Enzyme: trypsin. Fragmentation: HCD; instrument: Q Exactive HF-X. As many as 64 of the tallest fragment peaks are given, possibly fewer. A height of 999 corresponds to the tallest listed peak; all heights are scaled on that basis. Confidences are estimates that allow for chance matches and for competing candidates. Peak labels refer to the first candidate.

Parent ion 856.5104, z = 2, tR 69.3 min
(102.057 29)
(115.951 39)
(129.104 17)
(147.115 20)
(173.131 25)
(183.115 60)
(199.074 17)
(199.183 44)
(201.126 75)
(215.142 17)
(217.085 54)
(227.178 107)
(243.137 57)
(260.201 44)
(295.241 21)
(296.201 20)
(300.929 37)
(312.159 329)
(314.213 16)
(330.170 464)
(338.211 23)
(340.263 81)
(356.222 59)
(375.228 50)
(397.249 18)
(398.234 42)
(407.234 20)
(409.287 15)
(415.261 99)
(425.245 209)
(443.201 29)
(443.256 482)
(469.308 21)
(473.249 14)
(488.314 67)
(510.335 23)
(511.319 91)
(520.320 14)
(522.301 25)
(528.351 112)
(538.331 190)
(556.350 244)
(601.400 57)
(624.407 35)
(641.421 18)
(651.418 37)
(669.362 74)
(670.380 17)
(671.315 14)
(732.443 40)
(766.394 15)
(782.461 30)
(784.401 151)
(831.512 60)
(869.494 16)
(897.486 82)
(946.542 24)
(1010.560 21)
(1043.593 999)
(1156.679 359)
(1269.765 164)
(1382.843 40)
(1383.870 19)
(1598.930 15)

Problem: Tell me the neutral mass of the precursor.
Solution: First m/z − 1.00728, then × 2: 1711.006 Da.

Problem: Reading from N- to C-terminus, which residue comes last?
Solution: It is lysine (K).

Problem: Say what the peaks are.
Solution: y1 +K 147.115 | y2 +L 260.201 | y3 +D 375.228 | y4 +L 488.314 | y5 +L 601.400 | y6 +M 732.443 | y7 +V 831.512 | y8 +D 946.542 | y9 +P 1043.593 | y9 2+ 522.301 | y10 +L 1156.679 | y11 +L 1269.765 | y12 +L 1382.843 | y14 +SE 1598.930 | b2 +IS 201.126 | b3 +E 330.170 | b4 +L 443.256 | y1-H2O 129.104 | b2-H2O 183.115 | b3-H2O 312.159 | b4-H2O 425.245 | b5-H2O 538.331 | b6-H2O 651.418 | a2 173.131 | a4 415.261 | SE-H2O internal 199.074 | LL-CO internal 199.183 | EL-CO internal 215.142 | SE internal 217.085 | LL internal 227.178 | EL internal 243.137 | ELL-H2O internal 338.211 | LLL internal 340.263 | ELL internal 356.222 | PDVM internal 443.201 | ELLL internal 469.308 | MLLD internal 473.249 | immonium E 102.057

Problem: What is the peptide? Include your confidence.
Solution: {"ISELLLPDVMLLDLK": "very strong"}

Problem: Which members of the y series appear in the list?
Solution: y1, y2, y3, y4, y5, y6, y7, y8, y9, y10, y11, y12 and y14.